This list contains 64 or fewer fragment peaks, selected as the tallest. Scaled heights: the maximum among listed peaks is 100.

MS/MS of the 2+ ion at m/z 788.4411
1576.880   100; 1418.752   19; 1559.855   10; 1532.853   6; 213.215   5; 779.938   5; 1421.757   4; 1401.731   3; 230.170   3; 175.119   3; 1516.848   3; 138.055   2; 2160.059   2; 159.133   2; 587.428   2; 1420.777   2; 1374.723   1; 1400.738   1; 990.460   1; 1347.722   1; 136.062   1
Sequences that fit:
* (tmt)-K(tmt)YTTTSSSSR (confidence 0.60)
Precursor neutral mass: 1574.868 Da
Matched peaks:
1576.880   100 [?]; 1418.752   19 [?]; 1559.855   10 [?]; 1532.853   6 [?]; 213.215   5 [?]; 779.938   5 [parent-NH3++]; 1421.757   4 [?]; 1401.731   3 [?]; 230.170   3 [cleaved tag]; 175.119   3 [y1]; 1516.848   3 [?]; 138.055   2 [?]; 2160.059   2 [?]; 159.133   2 [?]; 587.428   2 [b1]; 1420.777   2 [?]; 1374.723   1 [?]; 1400.738   1 [?]; 990.460   1 [?]; 1347.722   1 [?]; 136.062   1 [?]

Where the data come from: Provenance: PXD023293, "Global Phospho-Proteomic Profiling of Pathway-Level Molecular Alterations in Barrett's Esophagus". Sample from Homo sapiens. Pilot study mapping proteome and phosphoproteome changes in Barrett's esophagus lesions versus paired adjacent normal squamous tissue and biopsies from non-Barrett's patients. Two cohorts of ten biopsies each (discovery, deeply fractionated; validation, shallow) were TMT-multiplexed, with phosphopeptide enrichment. The protease used was trypsin. The peptides were measured on Q Exactive HF-X. Fragments with a clear isotope pattern were recalculated as singly charged ions.